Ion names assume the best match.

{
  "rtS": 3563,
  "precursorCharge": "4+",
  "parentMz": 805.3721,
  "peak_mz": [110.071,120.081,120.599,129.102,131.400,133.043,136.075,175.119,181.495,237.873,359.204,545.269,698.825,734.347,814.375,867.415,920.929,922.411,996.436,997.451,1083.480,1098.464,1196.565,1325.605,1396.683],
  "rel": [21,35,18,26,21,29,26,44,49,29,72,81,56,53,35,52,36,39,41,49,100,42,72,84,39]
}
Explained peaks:
imm(H) 110.071
imm(C(cam)) 133.043
imm(Y) 136.075
y1 175.119
y3 359.204
y5 545.269
y13^2 698.825
y14^2 734.347
y8 867.415
y18^2 920.929
y27^3 922.411
y9 996.436
y30^3 997.451
y10 1083.480
y11 1196.565
y12 1325.605
ID: LDGPAGEGHPVGYQAAAC[Carbamidomethyl]AAELSEGHQGEPSR, 0.90
Molecular formula: C134H204N42O49S
Calculated monoisotopic mass: 3217.4483 Da
Precursor mass error: +3.4 ppm
Protein match: WD domain, G-beta repeat-containing protein (TGME49_214200, S8ET28)
Taxon: Toxoplasma gondii
Observed mass: 3217.459 Da

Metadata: In terms of species, the sample is from Toxoplasma gondii ME49. Experimental condition: strain: ME49; extract: in-gel tryptic digest. Proteins were proteolysed with trypsin. Measured on Orbitrap Eclipse.